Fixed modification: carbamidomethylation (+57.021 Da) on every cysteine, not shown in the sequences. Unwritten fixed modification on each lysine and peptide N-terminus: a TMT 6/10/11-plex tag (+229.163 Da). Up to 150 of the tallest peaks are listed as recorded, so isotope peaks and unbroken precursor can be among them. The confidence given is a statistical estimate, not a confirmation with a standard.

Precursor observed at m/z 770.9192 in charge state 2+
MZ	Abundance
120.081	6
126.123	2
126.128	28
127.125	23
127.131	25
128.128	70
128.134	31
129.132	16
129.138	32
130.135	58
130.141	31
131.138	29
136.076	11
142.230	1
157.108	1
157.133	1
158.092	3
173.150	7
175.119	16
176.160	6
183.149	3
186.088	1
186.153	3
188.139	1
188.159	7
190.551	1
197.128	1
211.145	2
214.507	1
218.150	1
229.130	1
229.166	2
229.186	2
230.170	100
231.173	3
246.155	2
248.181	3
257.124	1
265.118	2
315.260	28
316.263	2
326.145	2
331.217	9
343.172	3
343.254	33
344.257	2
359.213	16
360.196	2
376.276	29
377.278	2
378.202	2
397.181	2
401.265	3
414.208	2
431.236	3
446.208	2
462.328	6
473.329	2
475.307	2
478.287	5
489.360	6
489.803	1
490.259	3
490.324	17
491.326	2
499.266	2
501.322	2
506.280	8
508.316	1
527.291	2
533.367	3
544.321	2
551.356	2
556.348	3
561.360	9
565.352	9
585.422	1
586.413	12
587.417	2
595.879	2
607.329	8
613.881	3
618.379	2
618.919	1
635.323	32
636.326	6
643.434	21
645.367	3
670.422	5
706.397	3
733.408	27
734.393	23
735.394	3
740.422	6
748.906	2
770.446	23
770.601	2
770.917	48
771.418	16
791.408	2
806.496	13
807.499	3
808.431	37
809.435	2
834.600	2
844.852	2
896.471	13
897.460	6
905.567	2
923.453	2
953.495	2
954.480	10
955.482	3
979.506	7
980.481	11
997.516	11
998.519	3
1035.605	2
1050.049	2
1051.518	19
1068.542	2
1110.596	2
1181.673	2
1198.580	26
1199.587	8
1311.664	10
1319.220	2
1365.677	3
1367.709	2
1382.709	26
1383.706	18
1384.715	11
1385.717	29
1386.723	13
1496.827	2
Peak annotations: [(175.119, "y1 +R"), (246.155, "y2 +A"), (360.196, "y3 +N"), (431.236, "y4 +A"), (544.321, "y5 +I"), (645.367, "y6 +T"), (808.431, "y7 +Y"), (923.453, "y8 +D"), (980.481, "y9 +G"), (1051.518, "y10 +A"), (1198.580, "y11 +F"), (343.254, "b1 +L"), (490.324, "b2 +F"), (561.360, "b3 +A"), (618.379, "b4 +G"), (733.408, "b5 +D"), (896.471, "b6 +Y"), (997.516, "b7 +T"), (1110.596, "b8 +I"), (157.108, "y1-H2O"), (158.092, "y1-NH3"), (229.130, "y2-NH3"), (343.172, "y3-NH3"), (414.208, "y4-NH3"), (527.291, "y5-NH3"), (791.408, "y7-NH3"), (979.506, "b7-H2O"), (315.260, "a1"), (462.328, "a2"), (533.367, "a3"), (770.917, "prec^2+"), (257.124, "int ANA"), (378.202, "int YTI"), (120.081, "immonium F"), (136.076, "immonium Y"), (230.170, "tag ion"), (126.123, "reporter"), (126.128, "reporter"), (127.125, "reporter"), (127.131, "reporter"), (128.128, "reporter"), (128.134, "reporter"), (129.132, "reporter"), (129.138, "reporter"), (130.135, "reporter"), (130.141, "reporter"), (131.138, "reporter"), (231.173, "tag ion M+1"), (316.263, "a1 M+1"), (344.257, "b1 M+1"), (491.326, "b2 M+1"), (771.418, "prec^2+ M+1"), (809.435, "y7 M+1"), (998.519, "b7 M+1"), (1199.587, "y11 M+1")]
Candidates: {"LFAGDYTIANAR": "confident, 99%"}
Intensity explained: 64% | Species: Homo sapiens | Neutral mass: 1539.824 Da | Residues whose order the peaks leave open: none

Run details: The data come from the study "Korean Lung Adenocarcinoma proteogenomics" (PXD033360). Organism(s): Homo sapiens. Recorded for this sample: material: lung tissue; clinical group: never-smoker lung adenocarcinoma without EGFR or ALK alteration; extract: tryptic peptides, high-pH reversed-phase fraction, global proteome; fraction: 12. The enzyme used for digestion was trypsin. Peptides were fragmented with HCD and the spectra were recorded on Q Exactive.